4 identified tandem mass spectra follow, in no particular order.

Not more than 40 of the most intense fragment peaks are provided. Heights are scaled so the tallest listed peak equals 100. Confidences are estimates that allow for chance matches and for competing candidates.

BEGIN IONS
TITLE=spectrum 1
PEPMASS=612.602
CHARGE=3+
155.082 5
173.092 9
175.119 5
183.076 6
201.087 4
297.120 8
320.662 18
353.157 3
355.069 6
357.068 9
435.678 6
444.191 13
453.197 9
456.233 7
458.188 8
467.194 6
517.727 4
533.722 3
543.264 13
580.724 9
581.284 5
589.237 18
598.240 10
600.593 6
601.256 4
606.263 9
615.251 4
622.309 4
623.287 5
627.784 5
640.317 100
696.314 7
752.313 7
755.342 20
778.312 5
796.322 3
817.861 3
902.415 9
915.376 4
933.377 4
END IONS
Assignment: EANEHTNHFDPSGHSR via the M+1 peak
Probability: 0.99
Calculated monoisotopic mass: 1833.7779 Da
Explained intensity: 77%
Taxon: Drosophila melanogaster
Order not fixed by the main ion series: E1-A2, N3-E4, T6-N7, G13-S15
Identified fragments: 640.317: y6, 755.342: y7, 589.237: b10-H2O++, 320.662: y6++, 543.264: y5, 598.240: b10++, 902.415: y8, 173.092: a2, 606.263: p-H2O+++, 458.188: b8-H2O++, 297.120: b3-H2O, 696.314: y12++, 456.233: y4, 183.076: b2-H2O, 467.194: b8++, 627.784: y11++, 623.287: y6-NH3, 778.312: b7-H2O, 175.119: y1, 933.377: b8, 915.376: b8-H2O, 622.309: y6-H2O, 201.087: b2, 817.861: y14++, 353.157: int. HTN, 796.322: b7

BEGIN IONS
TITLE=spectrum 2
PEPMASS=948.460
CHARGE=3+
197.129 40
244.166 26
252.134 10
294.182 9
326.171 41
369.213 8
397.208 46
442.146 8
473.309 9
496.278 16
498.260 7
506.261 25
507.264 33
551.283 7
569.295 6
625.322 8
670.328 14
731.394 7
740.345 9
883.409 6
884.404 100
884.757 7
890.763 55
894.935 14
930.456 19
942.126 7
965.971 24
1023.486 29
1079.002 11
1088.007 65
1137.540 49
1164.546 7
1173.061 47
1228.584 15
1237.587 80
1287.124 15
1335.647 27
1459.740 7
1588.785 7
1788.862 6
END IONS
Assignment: ATPVEAVEDAAAEESEQQQKEETKPK via the M+1 peak
Probability: 0.99
Calculated monoisotopic mass: 2841.3516 Da
Explained intensity: 77%
Taxon: Drosophila melanogaster
Order not fixed by the main ion series: A1-T2, A12-E13, S15-K20, T23-K24, P25-K26
Identified fragments: 1237.587: y22++, 1088.007: y19++, 890.763: y24+++, 1137.540: y20++, 1173.061: y21++, 397.208: int. PVEA, 326.171: int. PVE, 197.129: int. PV, 1023.486: y18++, 1335.647: y24++, 244.166: y2, 965.971: y17++, 930.456: y16++, 496.278: int. PVEAV, 1228.584: y22-H2O++, 1287.124: y23++, 894.935: y15++, 1079.002: y19-H2O++, 252.134: b3-H2O, 473.309: y4, 625.322: int. PVEAVE, 369.213: b4, 1459.740: y12, 498.260: b5, 731.394: y6, 942.126: p-H2O+++, 551.283: b6-H2O, 1164.546: y21-NH3++, 1588.785: y13, 1788.862: y15, 569.295: b6

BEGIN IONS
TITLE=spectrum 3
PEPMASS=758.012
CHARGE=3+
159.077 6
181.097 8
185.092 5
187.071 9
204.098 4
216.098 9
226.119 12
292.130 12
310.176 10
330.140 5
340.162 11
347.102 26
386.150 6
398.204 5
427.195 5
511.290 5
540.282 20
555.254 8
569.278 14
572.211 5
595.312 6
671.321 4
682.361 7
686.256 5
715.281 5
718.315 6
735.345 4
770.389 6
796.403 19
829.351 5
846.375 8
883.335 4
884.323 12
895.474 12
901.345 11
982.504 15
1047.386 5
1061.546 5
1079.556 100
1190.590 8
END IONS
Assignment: GEC(cam)PQNSQYQPSVNLC(cam)VYK via the M+1 peak
Probability: 0.99
Calculated monoisotopic mass: 2270.0096 Da
Explained intensity: 91%
Taxon: Drosophila melanogaster
Order not fixed by the main ion series: G1-E2, P4-Q5, S7-Q8, Y9-Q10, C16-V17, Y18-K19
Identified fragments: 1079.556: y9, 347.102: b3, 540.282: y9++, 796.403: y6, 982.504: y8, 569.278: y4, 884.323: b8-NH3, 292.130: int. QY, 226.119: int. PQ, 895.474: y7, 340.162: int. PQN, 901.345: b8, 310.176: y2, 187.071: b2, 216.098: int. SQ, 1190.590: y10-NH3, 555.254: int. PQNSQ, 682.361: y5, 718.315: int. PQNSQY, 159.077: a2, 386.150: int. C(cam)PQ, 595.312: y10-H2O++, 398.204: int. PSVN, 1061.546: y9-H2O, 572.211: b5, 185.092: int. PS, 686.256: b6, 1047.386: b9-NH3, 427.195: int. PQNS, 511.290: int. PSVNL, 330.140: int. QNS, 883.335: b8-H2O, 671.321: int. PSVNLC(cam)

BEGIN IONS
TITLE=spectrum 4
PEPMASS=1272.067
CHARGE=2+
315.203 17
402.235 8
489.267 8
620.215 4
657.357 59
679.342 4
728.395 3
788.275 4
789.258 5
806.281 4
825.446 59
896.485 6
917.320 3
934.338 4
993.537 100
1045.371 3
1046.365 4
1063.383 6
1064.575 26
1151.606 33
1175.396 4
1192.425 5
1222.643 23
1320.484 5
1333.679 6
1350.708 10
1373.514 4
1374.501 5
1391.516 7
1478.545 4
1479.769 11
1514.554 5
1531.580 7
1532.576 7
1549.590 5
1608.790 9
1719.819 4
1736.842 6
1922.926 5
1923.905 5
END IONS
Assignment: SDESNSGEQEEQASAPAPAPASSPAK via the M+1 peak
Probability: 0.99
Calculated monoisotopic mass: 2541.1103 Da
Explained intensity: 95%
Taxon: Drosophila melanogaster
Order not fixed by the main ion series: S1-S6, G7-E8, P20-A21, P24-K26
Identified fragments: 993.537: y11, 657.357: y7, 825.446: y9, 1151.606: y13, 1064.575: y12, 1222.643: y14, 315.203: y3, 1350.708: y15, 1608.790: y17, 489.267: y5, 402.235: y4, 1532.576: b15-NH3, 1531.580: b15-H2O, 1391.516: b13, 896.485: y10, 1736.842: y18, 1333.679: y15-NH3, 1063.383: b10, 1549.590: b15, 1922.926: y20, 789.258: b8-NH3, 1374.501: b13-NH3, 1320.484: b12, 1192.425: b11, 806.281: b8, 1046.365: b10-NH3, 788.275: b8-H2O, 1175.396: b11-NH3, 934.338: b9, 1478.545: b14, 620.215: b6, 1719.819: y18-NH3, 1373.514: b13-H2O, 728.395: y8, 917.320: b9-NH3, 1045.371: b10-H2O

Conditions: In terms of species, the sample is from Drosophila melanogaster. The study asks how the Drosophila endopeptidase Neprilysin 4 (Nep4) regulates SERCA-inhibitory Sarcolamban micropeptides, and through them muscle contraction and heart function. In this dataset, anti-GFP pull-downs from third instar larvae expressing GFP-tagged Nep4 in muscle were run to find interaction partners. Label-free quantification was planned against GFP-only control genotypes. The sample: material: third instar larvae; genotype: mef2-Gal4 > UAS-Nep4A::roGFP (muscle overexpression of GFP-tagged Nep4); treatment: bait: Nep4A::roGFP; extract: anti-GFP pull-down, on-bead tryptic digest. Peptides were produced with trypsin as the protease. What were the spectra measured on? Q Exactive.